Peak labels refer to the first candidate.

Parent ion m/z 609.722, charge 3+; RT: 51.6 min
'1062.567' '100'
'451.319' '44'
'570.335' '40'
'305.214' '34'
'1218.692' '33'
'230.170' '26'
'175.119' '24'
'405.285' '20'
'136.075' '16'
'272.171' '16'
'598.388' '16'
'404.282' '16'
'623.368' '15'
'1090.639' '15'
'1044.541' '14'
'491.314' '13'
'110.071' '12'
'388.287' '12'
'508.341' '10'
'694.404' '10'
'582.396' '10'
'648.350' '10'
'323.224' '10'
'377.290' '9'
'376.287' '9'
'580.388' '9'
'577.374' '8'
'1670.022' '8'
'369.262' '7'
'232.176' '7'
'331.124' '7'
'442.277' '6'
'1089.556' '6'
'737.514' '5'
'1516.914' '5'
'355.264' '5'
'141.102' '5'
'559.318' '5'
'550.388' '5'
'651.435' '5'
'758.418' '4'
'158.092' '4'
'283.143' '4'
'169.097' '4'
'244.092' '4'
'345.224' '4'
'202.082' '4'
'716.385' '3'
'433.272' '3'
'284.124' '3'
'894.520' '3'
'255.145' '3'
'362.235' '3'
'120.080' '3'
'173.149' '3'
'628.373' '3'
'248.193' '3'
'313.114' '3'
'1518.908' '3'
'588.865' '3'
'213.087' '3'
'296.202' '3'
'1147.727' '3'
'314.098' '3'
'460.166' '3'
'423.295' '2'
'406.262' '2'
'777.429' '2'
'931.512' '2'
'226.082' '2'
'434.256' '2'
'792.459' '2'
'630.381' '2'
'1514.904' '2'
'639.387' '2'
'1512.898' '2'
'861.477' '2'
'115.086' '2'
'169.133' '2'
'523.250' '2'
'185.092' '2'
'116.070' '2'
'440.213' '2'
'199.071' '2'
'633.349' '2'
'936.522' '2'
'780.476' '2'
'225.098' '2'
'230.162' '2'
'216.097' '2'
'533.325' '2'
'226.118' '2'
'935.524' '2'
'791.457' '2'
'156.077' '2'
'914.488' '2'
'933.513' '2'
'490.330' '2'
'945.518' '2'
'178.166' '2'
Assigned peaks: 451.319 y1 +K(tmtpro), 550.388 y2 +V, 651.435 y3 +T, 780.476 y4 +E, 894.520 y5 +N, 1090.639 y7 +PV, 737.514 b1 +(tmtpro)-K(tmtpro), 369.262 b1²⁺, 588.865 b5²⁺, 639.387 b6²⁺ +T, 630.381 b6-H2O²⁺, 305.214 tag ion
Putative IDs:
- (tmtpro)-K(tmtpro)PVNETVK(tmtpro) (prob. 0.90)
Monoisotopic mass: 1826.1447 Da
Organism: Mus musculus
Order taken from the database: P2-V3

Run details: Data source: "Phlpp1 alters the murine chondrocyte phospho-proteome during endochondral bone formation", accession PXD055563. Origin (species): Mus musculus. Digestion protease: trypsin. Run on Orbitrap Fusion Lumos.